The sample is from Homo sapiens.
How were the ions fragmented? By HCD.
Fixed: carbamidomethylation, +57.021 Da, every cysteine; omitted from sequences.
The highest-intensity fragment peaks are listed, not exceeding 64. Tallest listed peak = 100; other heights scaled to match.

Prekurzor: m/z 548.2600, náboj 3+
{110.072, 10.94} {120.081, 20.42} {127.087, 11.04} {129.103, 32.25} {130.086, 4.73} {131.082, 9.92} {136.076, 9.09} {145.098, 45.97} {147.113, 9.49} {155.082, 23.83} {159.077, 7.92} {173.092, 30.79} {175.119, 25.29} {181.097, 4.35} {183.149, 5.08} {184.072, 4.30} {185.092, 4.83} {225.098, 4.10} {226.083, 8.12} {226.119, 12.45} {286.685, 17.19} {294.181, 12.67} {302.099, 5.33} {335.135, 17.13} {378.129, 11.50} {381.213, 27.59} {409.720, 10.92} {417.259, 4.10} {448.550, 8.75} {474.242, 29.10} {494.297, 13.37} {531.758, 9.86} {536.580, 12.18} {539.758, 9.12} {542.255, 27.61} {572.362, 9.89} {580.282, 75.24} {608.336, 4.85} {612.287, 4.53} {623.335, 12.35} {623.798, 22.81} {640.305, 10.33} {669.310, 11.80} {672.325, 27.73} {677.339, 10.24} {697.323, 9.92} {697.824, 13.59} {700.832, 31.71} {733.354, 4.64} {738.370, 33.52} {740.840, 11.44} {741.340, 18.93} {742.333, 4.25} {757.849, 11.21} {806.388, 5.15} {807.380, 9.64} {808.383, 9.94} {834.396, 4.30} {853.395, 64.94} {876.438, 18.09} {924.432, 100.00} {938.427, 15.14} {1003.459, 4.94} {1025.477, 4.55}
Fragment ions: {"y1": 175.119, "b2-H2O": 225.098, "b2-NH3": 226.083, "y4++": 286.685, "y6++": 409.720, "y11+++": 448.550, "y7++": 474.242, "y8++": 531.758, "precursor-H2O+++": 542.255, "y4": 572.362, "y9++": 580.282, "y10++": 623.798, "y11++": 672.325, "y12++": 700.832, "y13++": 757.849}
Candidates: {"QNGPSPDEMDIQRR": "secure"}
Modifications: none
Molecular formula: C65H107N23O25S
Intensity explained: 30%
Protein: Ena/VASP-like protein (EVL, Q9UI08)
Residues: 126-139
Residues the ladder does not order: M9-D10, I11-R13